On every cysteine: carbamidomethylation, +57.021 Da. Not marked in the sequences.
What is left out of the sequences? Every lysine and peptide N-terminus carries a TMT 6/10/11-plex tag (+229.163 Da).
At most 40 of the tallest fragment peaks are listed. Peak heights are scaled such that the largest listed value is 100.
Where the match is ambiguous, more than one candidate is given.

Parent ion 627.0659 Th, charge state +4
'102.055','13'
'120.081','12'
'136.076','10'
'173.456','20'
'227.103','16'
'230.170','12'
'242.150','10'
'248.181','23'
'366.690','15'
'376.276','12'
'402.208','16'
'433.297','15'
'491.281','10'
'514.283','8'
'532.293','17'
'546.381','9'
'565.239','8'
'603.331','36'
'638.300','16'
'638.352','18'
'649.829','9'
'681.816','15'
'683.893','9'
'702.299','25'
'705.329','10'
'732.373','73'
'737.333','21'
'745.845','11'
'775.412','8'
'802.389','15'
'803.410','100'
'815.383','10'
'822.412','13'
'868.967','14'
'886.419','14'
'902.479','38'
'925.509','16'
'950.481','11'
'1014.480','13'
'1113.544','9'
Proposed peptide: GTGSAEAVLQNAYQAIHNEM[Oxidation]R
Probability correct: 99%
Molecular formula: C102[13C]4H170N31[15N]O36S
Calculated mass: 2504.2281 Da
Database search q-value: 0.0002
Source protein: A-kinase anchor protein 3 (AKAP3, O75969)
Protein's organism: Homo sapiens
Stretches of unproven order: G1-S4, N11-Y13, N18-R21
What each peak is:
'102.055','13' [immonium E]
'120.081','12' [?]
'136.076','10' [immonium Y]
'173.456','20' [?]
'227.103','16' [?]
'230.170','12' [whole tag]
'242.150','10' [internal LQ]
'248.181','23' [?]
'366.690','15' [?]
'376.276','12' [?]
'402.208','16' [?]
'433.297','15' [?]
'491.281','10' [?]
'514.283','8' [b(4)-H2O]
'532.293','17' [b(4)]
'546.381','9' [?]
'565.239','8' [y(4)]
'603.331','36' [b(5)]
'638.300','16' [y(5)-CH4SO]
'638.352','18' [?]
'649.829','9' [?]
'681.816','15' [y(11) 2+]
'683.893','9' [?]
'702.299','25' [y(5)]
'705.329','10' [?]
'732.373','73' [b(6)]
'737.333','21' [y(12)-NH3 2+]
'745.845','11' [y(12) 2+]
'775.412','8' [a(7)]
'802.389','15' [y(13) 2+]
'803.410','100' [b(7)]
'815.383','10' [y(6)]
'822.412','13' [?]
'868.967','14' [?]
'886.419','14' [y(7)]
'902.479','38' [b(8)]
'925.509','16' [?]
'950.481','11' [y(8)-CH4SO]
'1014.480','13' [y(8)]
'1113.544','9' [y(9)-CH4SO]

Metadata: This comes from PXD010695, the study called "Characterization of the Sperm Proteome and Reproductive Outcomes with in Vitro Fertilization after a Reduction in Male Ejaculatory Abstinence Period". Organism(s): Homo sapiens. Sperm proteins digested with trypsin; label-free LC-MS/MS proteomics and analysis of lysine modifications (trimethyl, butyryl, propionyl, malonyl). The sample: material: sperm from semen; clinical group: normal. Digestion: trypsin. Fragmentation: HCD; instrument: Orbitrap Fusion.